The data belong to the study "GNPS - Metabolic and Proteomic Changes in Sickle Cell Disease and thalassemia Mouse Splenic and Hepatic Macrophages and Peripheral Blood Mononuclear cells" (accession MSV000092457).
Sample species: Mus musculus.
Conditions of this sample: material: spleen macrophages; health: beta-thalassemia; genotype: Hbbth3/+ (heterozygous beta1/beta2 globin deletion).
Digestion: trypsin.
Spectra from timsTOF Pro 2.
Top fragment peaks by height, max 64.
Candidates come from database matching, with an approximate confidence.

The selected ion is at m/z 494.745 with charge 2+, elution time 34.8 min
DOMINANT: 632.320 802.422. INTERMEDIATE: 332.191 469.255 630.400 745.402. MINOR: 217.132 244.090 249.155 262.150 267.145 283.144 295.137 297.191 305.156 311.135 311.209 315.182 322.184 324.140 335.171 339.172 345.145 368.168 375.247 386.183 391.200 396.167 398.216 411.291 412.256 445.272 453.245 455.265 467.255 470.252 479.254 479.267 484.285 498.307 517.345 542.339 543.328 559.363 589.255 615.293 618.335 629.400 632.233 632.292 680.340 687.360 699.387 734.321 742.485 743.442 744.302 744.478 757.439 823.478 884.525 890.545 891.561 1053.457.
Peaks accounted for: 244.090 b3 | 305.156 y2-NH3 | 322.184 y2 | 339.172 b4-H2O | 469.255 y3 | 615.293 y4-NH3 | 632.320 y4 | 745.402 y5 | 802.422 y6
Putative peptide: DAGLYFFR
Match probability: 0.99
Mods: none
Molecular formula: C48H65N11O12
Monoisotopic mass: 987.4814 Da
Bond coverage: 5 of 7
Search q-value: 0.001
Measured neutral mass: 987.475 Da
Order taken from the database: D1-A2, F7-R8